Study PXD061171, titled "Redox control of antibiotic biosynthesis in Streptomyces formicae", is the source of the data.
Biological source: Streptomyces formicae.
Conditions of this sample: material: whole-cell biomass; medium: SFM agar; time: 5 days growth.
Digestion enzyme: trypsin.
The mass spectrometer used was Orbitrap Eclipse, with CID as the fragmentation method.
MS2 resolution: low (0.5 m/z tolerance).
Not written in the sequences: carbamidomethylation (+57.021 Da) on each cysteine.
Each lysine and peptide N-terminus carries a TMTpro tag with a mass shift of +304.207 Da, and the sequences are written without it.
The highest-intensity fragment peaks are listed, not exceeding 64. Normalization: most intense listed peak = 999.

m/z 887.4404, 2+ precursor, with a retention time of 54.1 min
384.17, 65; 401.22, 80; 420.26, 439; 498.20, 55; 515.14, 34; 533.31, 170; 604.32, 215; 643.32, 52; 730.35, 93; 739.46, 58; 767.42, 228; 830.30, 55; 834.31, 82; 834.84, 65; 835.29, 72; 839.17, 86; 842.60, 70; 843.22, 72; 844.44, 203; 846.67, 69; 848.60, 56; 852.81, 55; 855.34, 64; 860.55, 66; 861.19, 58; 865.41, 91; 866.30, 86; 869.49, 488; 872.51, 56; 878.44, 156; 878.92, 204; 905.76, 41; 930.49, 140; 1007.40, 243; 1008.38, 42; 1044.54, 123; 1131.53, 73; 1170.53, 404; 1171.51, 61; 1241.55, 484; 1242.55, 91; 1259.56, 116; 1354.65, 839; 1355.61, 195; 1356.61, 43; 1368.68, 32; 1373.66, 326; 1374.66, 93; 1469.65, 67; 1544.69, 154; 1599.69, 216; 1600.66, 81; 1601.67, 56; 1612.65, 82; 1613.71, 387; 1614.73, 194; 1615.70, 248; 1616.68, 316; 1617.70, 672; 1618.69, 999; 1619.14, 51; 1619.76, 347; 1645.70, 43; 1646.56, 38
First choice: DIAYYNSGANPER
Posterior probability: 99%
Modifications: only the fixed ones
Formula: C71[13C]7H117N19[15N]2O26
Share of listed intensity explained: 46%
Cleavages seen: 10 of 12
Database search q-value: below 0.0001
Measured neutral mass: 1772.866 Da
Fragment assignments: 401.22 y3+, 515.14 y4+, 643.32 y6+, 730.35 y7+, 844.44 y8+, 1007.40 y9+, 1170.53 y10+, 1241.55 y11+, 1354.65 y12+, 420.26 b1+, 533.31 b2+, 604.32 b3+, 767.42 b4+, 930.49 b5+, 1044.54 b6+, 1131.53 b7+, 1259.56 b9+, 1373.66 b10+, 1599.69 b12+, 384.17 y3-NH3+, 498.20 y4-NH3+, 739.46 a4+, 878.44 parent-H2O++, 1008.38 y9+ isotope, 1374.66 b10+ isotope, 1600.66 b12+ isotope